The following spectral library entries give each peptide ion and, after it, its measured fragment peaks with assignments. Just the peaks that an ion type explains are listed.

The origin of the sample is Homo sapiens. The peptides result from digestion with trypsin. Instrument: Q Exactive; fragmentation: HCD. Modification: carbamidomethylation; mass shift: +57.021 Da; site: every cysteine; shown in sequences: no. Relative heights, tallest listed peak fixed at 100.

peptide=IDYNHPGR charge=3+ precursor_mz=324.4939
70.0659 (11) [immonium P]
86.0970 (100) [immonium L/I]
87.0559 (4) [immonium N]
88.0398 (3) [immonium D]
110.0715 (39) [immonium H]
112.0871 (3) [immonium R-NH3]
136.0754 (18) [immonium Y]
158.0923 (2) [y1-NH3+]
175.1187 (18) [y1+]
201.1237 (3) [a2+]
232.1397 (6) [y2+]
233.6290 (7) [y4++]
251.1020 (31) [DY-CO internal]
279.0952 (3) [DY internal]
290.6514 (3) [y5++]
312.1653 (7) [y3-NH3+]
329.1924 (49) [y3+]
363.6690 (5) [y6-NH3++]
466.2511 (10) [y4+]
563.2721 (3) [y5-NH3+]
580.2962 (9) [y5+]
Confidence: confident